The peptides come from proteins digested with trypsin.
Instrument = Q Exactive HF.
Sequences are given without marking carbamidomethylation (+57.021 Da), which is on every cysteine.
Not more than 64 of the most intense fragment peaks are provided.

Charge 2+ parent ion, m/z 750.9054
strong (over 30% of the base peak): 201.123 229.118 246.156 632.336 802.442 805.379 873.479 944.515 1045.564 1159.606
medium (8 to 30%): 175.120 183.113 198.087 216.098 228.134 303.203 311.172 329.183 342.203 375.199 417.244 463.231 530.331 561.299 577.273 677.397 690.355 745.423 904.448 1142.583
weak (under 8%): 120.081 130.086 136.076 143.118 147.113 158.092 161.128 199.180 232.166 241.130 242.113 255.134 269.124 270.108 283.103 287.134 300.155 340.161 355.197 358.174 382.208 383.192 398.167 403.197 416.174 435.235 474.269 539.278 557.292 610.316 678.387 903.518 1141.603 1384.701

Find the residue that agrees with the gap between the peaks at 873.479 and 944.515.
The gap comes to 71.036. The residue that fits is alanine (A), residue mass 71.037.

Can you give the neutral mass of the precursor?
It is 1499.796 Da, since (m/z − 1.00728) × 2 gives that value.

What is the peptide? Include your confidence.
1. DLLNTAAGIASVEAR (firm)

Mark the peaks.
158.092  y_1-17
175.120  y_1
198.087  int NT-18
201.123  a_2
216.098  int NT
228.134  int LN
229.118  b_2
246.156  y_2
269.124  int NTA-18
287.134  int NTA
300.155  int VEA
311.172  int LNT-18
329.183  int LNT
342.203  b_3
358.174  y_3-17
375.199  y_3
474.269  y_4
539.278  b_5-18
557.292  b_5
561.299  y_5
610.316  b_6-18
632.336  y_6
745.423  y_7
802.442  y_8
873.479  y_9
944.515  y_10
1045.564  y_11
1141.603  y_12-18
1142.583  y_12-17
1159.606  y_12

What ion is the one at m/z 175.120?
Assignment for m/z 175.120: y_1, i.e. the last residue (R), charge 1+.